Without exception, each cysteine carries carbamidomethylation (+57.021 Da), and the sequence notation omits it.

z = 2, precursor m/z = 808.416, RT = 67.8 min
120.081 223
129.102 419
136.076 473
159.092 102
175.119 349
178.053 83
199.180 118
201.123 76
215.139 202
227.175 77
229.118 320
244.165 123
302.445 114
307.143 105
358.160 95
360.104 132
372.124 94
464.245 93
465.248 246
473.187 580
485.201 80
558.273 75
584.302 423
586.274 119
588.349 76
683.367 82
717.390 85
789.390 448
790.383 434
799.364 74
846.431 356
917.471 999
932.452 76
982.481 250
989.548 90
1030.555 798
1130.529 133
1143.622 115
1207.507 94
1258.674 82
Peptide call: LDEDIIAEENIVSR, 99%
Molecular formula: C68H114N18O27 | Backbone bonds with an ion: 9 of 13 | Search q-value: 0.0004 | Protein: Complement C3 (C3, P01024) | Residues: 751-764 | Organism: Homo sapiens | Measured neutral mass: 1614.817 Da | Peptide ends: one end was not made by the enzyme
Annotated peaks: [(175.119, "y1"), (199.180, "internal-II-CO"), (201.123, "a2"), (227.175, "internal-II"), (229.118, "b2"), (358.160, "b3"), (360.104, "internal-DED"), (473.187, "b4"), (586.274, "b5"), (588.349, "y5"), (717.390, "y6"), (846.431, "y7"), (917.471, "y8"), (1030.555, "y9"), (1143.622, "y10"), (1258.674, "y11")]

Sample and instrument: The biological material was derived from Homo sapiens. Conditions of this sample: material: depleted plasma; treatment: adalimumab; clinical group: axial spondyloarthritis, non-responder. Enzyme: trypsin. Mass spectrometer used: Q Exactive HF.